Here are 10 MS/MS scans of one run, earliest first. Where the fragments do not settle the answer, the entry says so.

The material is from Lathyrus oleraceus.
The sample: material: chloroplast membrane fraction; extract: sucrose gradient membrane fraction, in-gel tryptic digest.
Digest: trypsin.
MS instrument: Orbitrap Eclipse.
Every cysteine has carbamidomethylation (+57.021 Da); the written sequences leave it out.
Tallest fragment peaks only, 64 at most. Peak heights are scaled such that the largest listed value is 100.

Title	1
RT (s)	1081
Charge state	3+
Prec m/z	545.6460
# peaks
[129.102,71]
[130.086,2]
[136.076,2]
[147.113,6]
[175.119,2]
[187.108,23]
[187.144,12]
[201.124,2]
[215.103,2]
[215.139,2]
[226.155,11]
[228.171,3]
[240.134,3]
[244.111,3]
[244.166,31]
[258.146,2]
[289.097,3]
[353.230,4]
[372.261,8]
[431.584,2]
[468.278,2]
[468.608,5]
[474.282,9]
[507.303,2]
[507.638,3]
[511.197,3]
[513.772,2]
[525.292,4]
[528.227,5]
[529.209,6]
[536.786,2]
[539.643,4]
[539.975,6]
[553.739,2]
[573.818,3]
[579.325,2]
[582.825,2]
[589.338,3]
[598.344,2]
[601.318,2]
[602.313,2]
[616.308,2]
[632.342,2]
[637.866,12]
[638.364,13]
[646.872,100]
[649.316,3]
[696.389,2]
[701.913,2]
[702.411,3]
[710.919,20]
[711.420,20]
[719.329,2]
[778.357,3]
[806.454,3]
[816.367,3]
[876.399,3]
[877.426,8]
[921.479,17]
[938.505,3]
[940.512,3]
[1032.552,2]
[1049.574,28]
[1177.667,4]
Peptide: DVKPVRPEINDKPK
Certainty: very strong
Could also be: nothing close
Precursor mass error: +0.6 ppm
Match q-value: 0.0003
Peak identities:
ion	m/z
y1	147.11
y2	244.17
y3	372.26
y8	940.51
y10^2+	598.34
y11^2+	646.87
y11^3+	431.58
y12^2+	710.92
y12^3+	474.28
y13^3+	507.30
b2	215.10
b11^2+	632.34
b12^2+	696.39
y1-H2O	129.10
y1-NH3	130.09
y2-H2O	226.16
y10-H2O	1177.67
y10-H2O^2+	589.34
y11-H2O^2+	637.87
y11-NH3^2+	638.36
y12-H2O^2+	701.91
y12-NH3^2+	702.41
a2	187.11
prec-H2O^3+	539.64
prec-NH3^3+	539.98
internal VK	228.17
internal PVR	353.23
internal PVRPE	579.33
y13^3+ isotope	507.64
y12^2+ isotope	711.42

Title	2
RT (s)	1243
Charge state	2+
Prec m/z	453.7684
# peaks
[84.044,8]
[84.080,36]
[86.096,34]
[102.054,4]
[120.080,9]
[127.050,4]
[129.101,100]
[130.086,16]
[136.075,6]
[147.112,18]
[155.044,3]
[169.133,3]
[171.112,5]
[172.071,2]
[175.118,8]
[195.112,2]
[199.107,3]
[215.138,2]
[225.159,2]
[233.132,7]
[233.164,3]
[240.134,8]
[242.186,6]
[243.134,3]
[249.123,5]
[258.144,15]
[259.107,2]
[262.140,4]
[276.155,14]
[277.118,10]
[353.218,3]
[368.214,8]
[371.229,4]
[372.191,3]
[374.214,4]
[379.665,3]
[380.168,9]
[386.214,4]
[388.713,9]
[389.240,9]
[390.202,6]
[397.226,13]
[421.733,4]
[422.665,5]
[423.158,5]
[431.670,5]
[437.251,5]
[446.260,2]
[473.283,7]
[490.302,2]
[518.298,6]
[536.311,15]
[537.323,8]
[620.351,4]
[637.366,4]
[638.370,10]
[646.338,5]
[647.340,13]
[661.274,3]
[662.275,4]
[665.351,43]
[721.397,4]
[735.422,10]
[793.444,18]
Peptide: LKEFIEK
Certainty: very strong
Could also be: nothing close
Precursor mass error: +0.0 ppm
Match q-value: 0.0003
Peak identities:
ion	m/z
y1	147.11
y2	276.16
y3	389.24
y4	536.31
y5	665.35
y6	793.44
y6^2+	397.23
b2	242.19
b3	371.23
b4	518.30
y1-H2O	129.10
y1-NH3	130.09
y2-H2O	258.14
y5-H2O	647.34
y6-NH3^2+	388.71
b2-NH3	225.16
b3-H2O	353.22
a4	490.30
internal IE-CO	215.14
internal IE	243.13
internal EF-CO	249.12
internal EF-H2O	259.11
internal EF	277.12
internal EFI-H2O	372.19
internal EFI	390.20
imm E-H2O	84.04
imm K-NH3	84.08
imm L/I	86.10
imm E	102.05
imm F	120.08

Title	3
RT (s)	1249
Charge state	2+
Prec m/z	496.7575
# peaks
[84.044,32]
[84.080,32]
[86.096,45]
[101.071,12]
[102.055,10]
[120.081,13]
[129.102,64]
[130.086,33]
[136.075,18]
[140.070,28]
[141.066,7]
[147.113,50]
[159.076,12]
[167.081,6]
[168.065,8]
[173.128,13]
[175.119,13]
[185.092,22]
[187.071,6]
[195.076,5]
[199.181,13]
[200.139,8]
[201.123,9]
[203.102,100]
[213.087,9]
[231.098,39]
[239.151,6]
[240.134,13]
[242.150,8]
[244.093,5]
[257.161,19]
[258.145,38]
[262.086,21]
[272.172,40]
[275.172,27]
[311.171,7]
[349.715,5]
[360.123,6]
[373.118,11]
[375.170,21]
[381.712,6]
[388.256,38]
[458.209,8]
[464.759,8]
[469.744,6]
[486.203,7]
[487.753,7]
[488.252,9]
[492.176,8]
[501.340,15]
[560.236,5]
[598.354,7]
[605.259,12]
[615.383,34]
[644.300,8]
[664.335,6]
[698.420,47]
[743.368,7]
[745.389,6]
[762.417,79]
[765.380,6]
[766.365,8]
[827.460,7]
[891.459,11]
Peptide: TEM(+15.99)NLLQK
Certainty: very strong
Could also be: nothing close
Precursor mass error: -0.4 ppm
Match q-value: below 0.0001
Peak identities:
ion	m/z
y1	147.11
y2	275.17
y3	388.26
y4	501.34
y5	615.38
y6	762.42
y6^2+	381.71
y7	891.46
b2	231.10
b4	492.18
b5	605.26
y1-H2O	129.10
y1-NH3	130.09
y2-H2O	257.16
y2-NH3	258.15
y5-NH3	598.35
y6-CH4SO	698.42
y6-NH3	745.39
y6-CH4SO^2+	349.72
y7-CH4SO	827.46
b2-H2O	213.09
b3-H2O	360.12
a2	203.10
prec-CH4SO^2+	464.76
prec-H2O^2+	487.75
internal LQ	242.15
internal M(+15.99)N	262.09
internal M(+15.99)NL	375.17
internal M(+15.99)NLL	488.25
imm E-H2O	84.04
imm K-NH3	84.08
imm L/I	86.10
imm Q	101.07
imm E	102.06

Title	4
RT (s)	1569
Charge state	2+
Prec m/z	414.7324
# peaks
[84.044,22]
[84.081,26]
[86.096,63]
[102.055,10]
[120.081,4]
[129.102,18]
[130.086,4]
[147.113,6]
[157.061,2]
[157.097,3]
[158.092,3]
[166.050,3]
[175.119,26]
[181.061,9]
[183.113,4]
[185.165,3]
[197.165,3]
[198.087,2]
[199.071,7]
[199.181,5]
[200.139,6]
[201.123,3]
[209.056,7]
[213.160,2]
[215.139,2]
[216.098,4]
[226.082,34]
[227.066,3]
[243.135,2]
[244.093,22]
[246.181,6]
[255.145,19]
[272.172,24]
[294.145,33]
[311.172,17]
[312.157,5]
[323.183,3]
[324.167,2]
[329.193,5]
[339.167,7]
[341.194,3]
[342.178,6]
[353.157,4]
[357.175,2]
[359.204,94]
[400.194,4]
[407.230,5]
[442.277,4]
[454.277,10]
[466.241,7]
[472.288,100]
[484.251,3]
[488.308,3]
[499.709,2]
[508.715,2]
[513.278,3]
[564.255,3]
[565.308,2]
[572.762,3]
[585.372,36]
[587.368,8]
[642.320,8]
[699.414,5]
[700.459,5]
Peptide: ENILSPR
Certainty: weak
Could also be: ENLLSPR (weak)
The sequence fits with Ile and with Leu.
Peak identities, assuming the first:
ion	m/z
y1	175.12
y2	272.17
y3	359.20
y4	472.29
y5	585.37
y6	699.41
b2	244.09
b3	357.18
y1-NH3	158.09
y2-NH3	255.15
y3-H2O	341.19
y3-NH3	342.18
y4-H2O	454.28
b2-H2O	226.08
b2-NH3	227.07
b3-H2O	339.17
a1	102.06
a2	216.10
internal LS-H2O	183.11
internal LS	201.12
imm E-H2O	84.04
imm L/I	86.10

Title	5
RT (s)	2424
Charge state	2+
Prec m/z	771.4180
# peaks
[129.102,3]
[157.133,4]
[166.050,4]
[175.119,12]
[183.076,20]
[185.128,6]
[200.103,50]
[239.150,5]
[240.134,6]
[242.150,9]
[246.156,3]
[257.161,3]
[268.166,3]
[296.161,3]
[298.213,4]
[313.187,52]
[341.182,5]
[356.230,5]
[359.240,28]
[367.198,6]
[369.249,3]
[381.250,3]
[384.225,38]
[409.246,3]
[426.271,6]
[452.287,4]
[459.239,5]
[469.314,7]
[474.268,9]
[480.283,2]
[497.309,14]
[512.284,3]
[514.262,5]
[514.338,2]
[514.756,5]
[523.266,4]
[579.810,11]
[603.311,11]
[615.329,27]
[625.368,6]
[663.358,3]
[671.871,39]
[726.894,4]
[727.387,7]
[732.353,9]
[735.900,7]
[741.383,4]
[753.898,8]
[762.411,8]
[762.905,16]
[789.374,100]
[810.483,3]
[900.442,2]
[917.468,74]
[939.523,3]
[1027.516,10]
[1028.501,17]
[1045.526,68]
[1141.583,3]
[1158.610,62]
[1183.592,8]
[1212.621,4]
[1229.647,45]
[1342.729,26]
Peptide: AQLALQKGEEDLAR
Certainty: very strong
Could also be: nothing close
Precursor mass error: +0.3 ppm
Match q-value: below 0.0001
Peak identities:
ion	m/z
y1	175.12
y2	246.16
y3	359.24
y4	474.27
y5	603.31
y6	732.35
y7	789.37
y8	917.47
y8^2+	459.24
y9	1045.53
y9^2+	523.27
y10	1158.61
y10^2+	579.81
y11	1229.65
y11^2+	615.33
y12	1342.73
y12^2+	671.87
y13^2+	735.90
b2	200.10
b3	313.19
b4	384.23
b5	497.31
b6	625.37
b8	810.48
b9	939.52
b11	1183.59
y8-NH3	900.44
y9-H2O	1027.52
y9-NH3	1028.50
y9-H2O^2+	514.26
y9-NH3^2+	514.76
y10-NH3	1141.58
y11-NH3	1212.62
y12-NH3^2+	663.36
y13-H2O^2+	726.89
y13-NH3^2+	727.39
b2-NH3	183.08
b3-NH3	296.16
b4-NH3	367.20
b5-NH3	480.28
a4	356.23
a5	469.31
prec-H2O^2+	762.41
prec-NH3^2+	762.91
internal LA-CO	157.13
internal LA	185.13
internal QL	242.15
internal QK	257.16
internal LAL	298.21
internal QLAL	426.27

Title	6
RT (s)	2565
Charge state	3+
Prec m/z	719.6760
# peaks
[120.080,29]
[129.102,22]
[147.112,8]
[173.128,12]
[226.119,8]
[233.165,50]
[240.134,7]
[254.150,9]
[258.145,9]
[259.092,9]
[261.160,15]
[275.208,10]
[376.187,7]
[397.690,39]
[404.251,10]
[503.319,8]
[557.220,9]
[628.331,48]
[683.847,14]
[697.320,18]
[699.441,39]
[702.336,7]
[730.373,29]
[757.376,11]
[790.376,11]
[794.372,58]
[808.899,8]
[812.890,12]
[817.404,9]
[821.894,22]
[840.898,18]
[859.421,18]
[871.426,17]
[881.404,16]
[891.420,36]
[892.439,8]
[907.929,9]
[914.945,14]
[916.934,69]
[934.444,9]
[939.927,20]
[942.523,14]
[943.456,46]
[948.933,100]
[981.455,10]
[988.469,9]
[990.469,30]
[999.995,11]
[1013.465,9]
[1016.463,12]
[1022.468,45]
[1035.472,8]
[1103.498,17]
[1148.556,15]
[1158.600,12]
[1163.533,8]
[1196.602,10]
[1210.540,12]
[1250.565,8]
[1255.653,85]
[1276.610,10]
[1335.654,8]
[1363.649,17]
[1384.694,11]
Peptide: IFDTTLRDGEQSPGASM(+15.99)TSK
Certainty: very strong
Could also be: nothing close
Precursor mass error: +0.3 ppm
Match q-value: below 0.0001
Peak identities:
ion	m/z
y1	147.11
y7	697.32
y8	794.37
y8^2+	397.69
y9	881.40
y15^2+	790.38
y16^2+	840.90
y17^2+	891.42
y18^2+	948.93
y19^2+	1022.47
b2	261.16
b3	376.19
b10	1148.56
b11	1276.61
b12	1363.65
y1-H2O	129.10
y8-CH4SO	730.37
y9-CH4SO	817.40
y16-CH4SO^2+	808.90
y17-CH4SO^2+	859.42
y18-CH4SO^2+	916.93
y18-H2O^2+	939.93
y19-CH4SO^2+	990.47
y19-H2O^2+	1013.47
a2	233.17
a12	1335.65
internal PGA	226.12
imm F	120.08

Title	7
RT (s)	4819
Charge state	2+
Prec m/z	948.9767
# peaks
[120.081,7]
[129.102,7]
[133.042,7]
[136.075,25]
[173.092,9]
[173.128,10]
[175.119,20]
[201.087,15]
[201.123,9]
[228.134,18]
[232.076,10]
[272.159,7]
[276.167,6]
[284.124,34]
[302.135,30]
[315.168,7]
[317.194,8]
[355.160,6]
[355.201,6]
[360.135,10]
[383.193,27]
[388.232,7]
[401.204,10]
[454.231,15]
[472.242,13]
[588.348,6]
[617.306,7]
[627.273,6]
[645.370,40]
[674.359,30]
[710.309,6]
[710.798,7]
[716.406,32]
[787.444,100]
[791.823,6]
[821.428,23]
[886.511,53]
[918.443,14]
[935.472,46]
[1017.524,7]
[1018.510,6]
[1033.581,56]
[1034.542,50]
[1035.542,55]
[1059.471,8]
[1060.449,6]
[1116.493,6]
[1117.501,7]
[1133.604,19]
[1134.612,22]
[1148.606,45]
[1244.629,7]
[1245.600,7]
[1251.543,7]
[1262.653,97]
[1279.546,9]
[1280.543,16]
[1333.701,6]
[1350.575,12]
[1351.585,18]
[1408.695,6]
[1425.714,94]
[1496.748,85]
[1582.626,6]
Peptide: AETVAYNDFVAAGSLAAAR
Certainty: very strong
Could also be: nothing close
Precursor mass error: +0.6 ppm
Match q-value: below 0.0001
Peak identities:
ion	m/z
y1	175.12
y3	317.19
y4	388.23
y6	588.35
y7	645.37
y8	716.41
y9	787.44
y10	886.51
y11	1033.58
y12	1148.61
y13	1262.65
y14	1425.71
y15	1496.75
b2	201.09
b3	302.14
b4	401.20
b5	472.24
y14-NH3	1408.70
b3-H2O	284.12
b4-H2O	383.19
b5-H2O	454.23
a2	173.09
internal TV-CO	173.13
internal TV	201.12
internal TVA	272.16
imm F	120.08
imm Y	136.08
Probably mixed in: VQSWYHEEGYACAQVVNFGNLNTR/3 at m/z 948.10, with b2 228.13, y2 276.17, b3 315.17, y6 674.36, y7 821.43, y8 935.47, y9 1034.54, y10 1133.60, b10 1279.55, b11 1350.58

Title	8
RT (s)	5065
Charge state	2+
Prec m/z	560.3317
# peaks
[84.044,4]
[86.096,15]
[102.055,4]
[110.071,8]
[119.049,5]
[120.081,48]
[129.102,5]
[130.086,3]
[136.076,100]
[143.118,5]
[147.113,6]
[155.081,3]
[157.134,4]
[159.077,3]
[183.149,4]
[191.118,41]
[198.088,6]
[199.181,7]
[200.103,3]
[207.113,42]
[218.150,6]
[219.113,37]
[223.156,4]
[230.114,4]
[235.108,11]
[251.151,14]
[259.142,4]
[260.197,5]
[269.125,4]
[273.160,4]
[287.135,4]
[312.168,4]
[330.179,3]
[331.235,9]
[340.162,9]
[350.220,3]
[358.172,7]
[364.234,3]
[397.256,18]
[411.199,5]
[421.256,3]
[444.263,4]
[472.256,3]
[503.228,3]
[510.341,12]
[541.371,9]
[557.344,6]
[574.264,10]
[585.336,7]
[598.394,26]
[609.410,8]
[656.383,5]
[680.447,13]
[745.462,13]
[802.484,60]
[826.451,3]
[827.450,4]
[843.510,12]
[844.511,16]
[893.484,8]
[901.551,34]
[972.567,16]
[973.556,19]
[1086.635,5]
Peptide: FAVGFGPILAK
Certainty: very strong
Could also be: nothing close
Precursor mass error: +0.0 ppm
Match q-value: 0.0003
Peak identities:
ion	m/z
y1	147.11
y2	218.15
y3	331.24
y5	541.37
y6	598.39
y7	745.46
y8	802.48
y9	901.55
b2	219.11
b10	973.56
y1-H2O	129.10
y1-NH3	130.09
a2	191.12
internal GP	155.08
imm L/I	86.10
imm F	120.08
Probably mixed in: YAGTGAAIEYAVLHLK/3 at m/z 559.64, with b2 235.11, y2 260.20, y3 397.26, y4 510.34, y5 609.41, y6 680.45, y7 843.51

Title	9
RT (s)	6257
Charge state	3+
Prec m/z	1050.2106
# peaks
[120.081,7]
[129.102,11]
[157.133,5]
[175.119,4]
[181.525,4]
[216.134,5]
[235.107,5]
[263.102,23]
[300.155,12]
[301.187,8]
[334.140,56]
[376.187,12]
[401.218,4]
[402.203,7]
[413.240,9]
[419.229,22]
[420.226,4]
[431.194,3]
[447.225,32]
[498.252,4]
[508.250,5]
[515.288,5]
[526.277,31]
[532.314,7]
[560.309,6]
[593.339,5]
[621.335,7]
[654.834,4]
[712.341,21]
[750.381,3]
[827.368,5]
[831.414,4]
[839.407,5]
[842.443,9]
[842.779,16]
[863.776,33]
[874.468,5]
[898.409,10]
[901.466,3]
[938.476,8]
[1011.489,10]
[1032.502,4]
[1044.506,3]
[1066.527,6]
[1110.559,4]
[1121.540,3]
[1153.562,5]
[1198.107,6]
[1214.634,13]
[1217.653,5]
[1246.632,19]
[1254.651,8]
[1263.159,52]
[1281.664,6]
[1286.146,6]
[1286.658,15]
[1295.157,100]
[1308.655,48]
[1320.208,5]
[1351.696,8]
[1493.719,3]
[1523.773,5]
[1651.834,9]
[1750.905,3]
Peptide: FDAILPPGQGAIM(+15.99)AVGASKPTVLADADGFFR
Certainty: very strong
Could also be: nothing close
Precursor mass error: +1.2 ppm
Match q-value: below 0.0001
Peak identities:
ion	m/z
y1	175.12
y4	526.28
y6	712.34
y7	827.37
y8	898.41
y9	1011.49
y10	1110.56
y12	1308.66
y12^2+	654.83
y14	1523.77
y16	1651.83
y17	1750.91
y24^2+	1198.11
y25^2+	1246.63
y26^2+	1295.16
y27^2+	1351.70
b2	263.10
b3	334.14
b4	447.23
b5	560.31
b26^2+	1254.65
y25-CH4SO^2+	1214.63
y26-CH4SO^2+	1263.16
y26-H2O^2+	1286.15
y26-NH3^2+	1286.66
a2	235.11
a4	419.23
a5	532.31
internal SK	216.13
internal DAI	300.16
internal DAIL	413.24
internal PPGQGA	508.25
imm F	120.08

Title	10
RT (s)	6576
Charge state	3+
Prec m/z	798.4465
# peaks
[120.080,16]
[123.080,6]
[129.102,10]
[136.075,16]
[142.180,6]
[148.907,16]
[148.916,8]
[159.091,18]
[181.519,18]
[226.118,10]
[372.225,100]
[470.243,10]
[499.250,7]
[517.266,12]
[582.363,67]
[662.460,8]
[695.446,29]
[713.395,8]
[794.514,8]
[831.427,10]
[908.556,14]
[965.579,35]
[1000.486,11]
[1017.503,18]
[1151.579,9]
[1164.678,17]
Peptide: TSTQVSLNWLVAQGNVIPIPGAK
Certainty: strong
Could also be: nothing close
Precursor mass error: +2.6 ppm
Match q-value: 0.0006
Peak identities:
ion	m/z
y4	372.23
y6	582.36
y7	695.45
y8	794.51
y9	908.56
y10	965.58
y12	1164.68
b5	517.27
b8	831.43
b9	1017.50
y1-H2O	129.10
b5-H2O	499.25
internal PGA	226.12
imm W	159.09